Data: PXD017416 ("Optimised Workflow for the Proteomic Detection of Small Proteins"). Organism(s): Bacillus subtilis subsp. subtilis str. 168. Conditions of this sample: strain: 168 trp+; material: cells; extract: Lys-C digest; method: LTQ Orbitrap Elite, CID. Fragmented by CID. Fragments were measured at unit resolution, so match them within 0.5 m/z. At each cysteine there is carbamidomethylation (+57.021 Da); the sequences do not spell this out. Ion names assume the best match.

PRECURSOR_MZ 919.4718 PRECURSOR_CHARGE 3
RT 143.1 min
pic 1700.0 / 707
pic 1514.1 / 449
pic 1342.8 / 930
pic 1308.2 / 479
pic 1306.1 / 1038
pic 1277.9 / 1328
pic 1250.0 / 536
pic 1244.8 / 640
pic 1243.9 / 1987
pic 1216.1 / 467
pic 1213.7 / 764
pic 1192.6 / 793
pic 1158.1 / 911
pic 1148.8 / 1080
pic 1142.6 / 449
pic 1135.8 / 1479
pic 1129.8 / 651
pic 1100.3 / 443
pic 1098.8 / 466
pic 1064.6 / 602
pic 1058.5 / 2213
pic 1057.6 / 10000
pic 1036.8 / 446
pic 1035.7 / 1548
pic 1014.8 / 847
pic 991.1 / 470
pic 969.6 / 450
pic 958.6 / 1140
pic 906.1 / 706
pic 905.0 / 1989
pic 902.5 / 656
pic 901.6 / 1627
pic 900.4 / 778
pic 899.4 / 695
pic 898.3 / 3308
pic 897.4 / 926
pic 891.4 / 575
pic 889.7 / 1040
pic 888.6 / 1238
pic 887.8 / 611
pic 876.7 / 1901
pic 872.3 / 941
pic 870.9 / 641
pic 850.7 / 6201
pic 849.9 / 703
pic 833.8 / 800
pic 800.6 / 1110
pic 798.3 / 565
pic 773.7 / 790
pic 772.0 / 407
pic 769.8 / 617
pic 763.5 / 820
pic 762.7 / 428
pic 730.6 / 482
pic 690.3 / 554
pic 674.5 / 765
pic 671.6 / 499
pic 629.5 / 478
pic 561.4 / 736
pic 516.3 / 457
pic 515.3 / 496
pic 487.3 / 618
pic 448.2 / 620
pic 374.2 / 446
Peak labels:
y3 374.2
y4 487.3
y6 671.6
y7 800.6
y15++ 850.7
b16++ 872.3
y16++ 900.4
b8 901.6
b8 iso1 902.5
b9 958.6
y9 1014.8
b10 1057.6
b10 iso1 1058.5
b20++ 1100.3
y10 1129.8
b21++ 1135.8
y11 1243.9
y11 iso1 1244.8
b24++ 1306.1
y12 1342.8
b14 1514.1
y15 1700.0
Likeliest peptide: [+43.0058]-AQAACREAGVPFIVNDDVELALNLK - likely, 75%
Precursor neutral mass: 2755.394 Da